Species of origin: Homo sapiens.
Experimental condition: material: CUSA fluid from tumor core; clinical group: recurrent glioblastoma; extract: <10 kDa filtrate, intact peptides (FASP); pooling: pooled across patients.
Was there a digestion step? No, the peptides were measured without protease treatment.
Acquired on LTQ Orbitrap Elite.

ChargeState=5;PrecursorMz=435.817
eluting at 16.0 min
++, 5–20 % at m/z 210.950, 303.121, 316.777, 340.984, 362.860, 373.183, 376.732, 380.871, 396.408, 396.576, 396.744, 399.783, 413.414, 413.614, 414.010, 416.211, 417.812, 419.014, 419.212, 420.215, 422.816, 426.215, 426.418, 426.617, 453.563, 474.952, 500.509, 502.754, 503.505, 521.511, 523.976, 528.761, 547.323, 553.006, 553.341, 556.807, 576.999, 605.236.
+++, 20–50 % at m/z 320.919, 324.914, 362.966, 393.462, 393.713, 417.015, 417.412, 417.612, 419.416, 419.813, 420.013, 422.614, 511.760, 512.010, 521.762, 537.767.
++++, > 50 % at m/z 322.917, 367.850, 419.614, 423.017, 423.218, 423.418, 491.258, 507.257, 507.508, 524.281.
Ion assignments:
423.218	p-CH4SO(5+)+i
423.017	p-CH4SO(5+)
367.850	y9(3+)
524.281	y13(3+)
491.258	y12(3+)
423.418	p-CH4SO(5+)+2i
537.767	b9(2+)
605.236	b5
528.761	b9-H2O(2+)
303.121	b5(2+)
453.563	y11(3+)
Putative peptide: M(ox)RDGEVIKESKQEHKDVM [low]
Observed mass: 2174.049 Da